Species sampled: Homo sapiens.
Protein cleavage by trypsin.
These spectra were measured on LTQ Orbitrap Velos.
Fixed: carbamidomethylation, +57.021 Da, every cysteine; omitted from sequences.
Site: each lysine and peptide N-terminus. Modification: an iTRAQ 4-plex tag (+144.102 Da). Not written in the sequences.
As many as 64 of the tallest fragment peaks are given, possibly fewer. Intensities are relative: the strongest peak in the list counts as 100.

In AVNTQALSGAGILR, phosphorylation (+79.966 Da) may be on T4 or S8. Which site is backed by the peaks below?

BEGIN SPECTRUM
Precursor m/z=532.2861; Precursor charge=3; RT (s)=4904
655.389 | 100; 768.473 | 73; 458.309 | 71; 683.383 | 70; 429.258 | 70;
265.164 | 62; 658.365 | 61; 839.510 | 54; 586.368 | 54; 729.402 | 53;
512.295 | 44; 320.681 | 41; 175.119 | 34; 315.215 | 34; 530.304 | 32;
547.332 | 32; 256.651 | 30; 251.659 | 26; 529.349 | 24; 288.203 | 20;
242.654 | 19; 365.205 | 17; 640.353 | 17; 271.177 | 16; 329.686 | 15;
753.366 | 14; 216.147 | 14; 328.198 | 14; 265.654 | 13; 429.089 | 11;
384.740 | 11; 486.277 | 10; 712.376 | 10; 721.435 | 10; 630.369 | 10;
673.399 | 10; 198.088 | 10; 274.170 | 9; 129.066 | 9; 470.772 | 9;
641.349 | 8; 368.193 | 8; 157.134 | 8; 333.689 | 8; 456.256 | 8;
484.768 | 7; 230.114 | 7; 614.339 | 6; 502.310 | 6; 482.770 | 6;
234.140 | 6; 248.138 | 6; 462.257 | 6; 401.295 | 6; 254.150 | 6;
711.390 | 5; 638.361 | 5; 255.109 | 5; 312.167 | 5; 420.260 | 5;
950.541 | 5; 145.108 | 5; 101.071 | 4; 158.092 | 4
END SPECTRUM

A fit to b_4 at 530.304, b_5 at 658.365 and b_6 at 729.402 is obtained with S8 and not with T4. The modification is assigned to S8: AVNTQALS[Phospho]GAGILR.

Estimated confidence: high, 99%
Fragment ions:
101.071,immonium Q
129.066,int GA
145.108,tag ion
158.092,y_1-NH3
175.119,y_1
216.147,b_1
230.114,int TQ
271.177,y_2-NH3
288.203,y_2
315.215,b_2
328.198,y_7-H3PO4++
384.740,y_8-H3PO4++
420.260,y_9-H3PO4++
429.258,b_3
458.309,y_4
502.310,a_4
512.295,b_4-H2O
529.349,y_5
530.304,b_4
586.368,y_6
630.369,a_5
640.353,b_5-H2O
641.349,b_5-H2O iso1
655.389,y_7-H3PO4
658.365,b_5
711.390,b_6-H2O
712.376,b_6-NH3
729.402,b_6
753.366,y_7
768.473,y_8-H3PO4
839.510,y_9-H3PO4